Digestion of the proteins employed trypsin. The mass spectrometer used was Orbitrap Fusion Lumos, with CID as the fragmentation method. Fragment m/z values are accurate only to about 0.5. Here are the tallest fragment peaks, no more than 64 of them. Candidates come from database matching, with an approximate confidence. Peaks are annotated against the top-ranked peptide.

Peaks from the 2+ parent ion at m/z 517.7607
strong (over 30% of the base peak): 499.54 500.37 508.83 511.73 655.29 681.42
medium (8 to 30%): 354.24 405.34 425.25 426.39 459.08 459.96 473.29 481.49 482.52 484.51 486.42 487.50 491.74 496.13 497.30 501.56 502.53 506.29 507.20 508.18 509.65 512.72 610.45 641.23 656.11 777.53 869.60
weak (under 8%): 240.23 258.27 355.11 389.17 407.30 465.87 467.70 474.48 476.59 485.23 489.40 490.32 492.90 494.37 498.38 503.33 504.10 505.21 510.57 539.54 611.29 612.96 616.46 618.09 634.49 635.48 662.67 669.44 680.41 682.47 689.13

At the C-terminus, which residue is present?
Phenylalanine (F).

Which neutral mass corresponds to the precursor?
With 1.00728 as the proton mass, (m/z − 1.00728) × 2 = 1033.507 Da.

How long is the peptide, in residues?
Its length is 11 residues.

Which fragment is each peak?
y3 +STF: 354.24
y4 +A: 425.25
y5 +A: 496.13
y7 +PS: 680.41
y8 +P: 777.53
b3 +VSA: 258.27
b6 +PPS: 539.54
b7 +A: 610.45
b8 +A: 681.42
b10 +ST: 869.60
y4-H2O: 407.30
b3-H2O: 240.23
p-H2O^2: 508.83
y4 13C: 426.39
y5 13C: 497.30
b7 13C: 611.29
b8 13C: 682.47

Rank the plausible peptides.
VSAPPSAASTF
How sure: 0.99

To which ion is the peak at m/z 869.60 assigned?
For m/z 869.60, the assignment is b10: the first 10 residues (VSAPPSAAST), charge 1+.

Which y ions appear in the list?
y3, y4, y5, y7 and y8.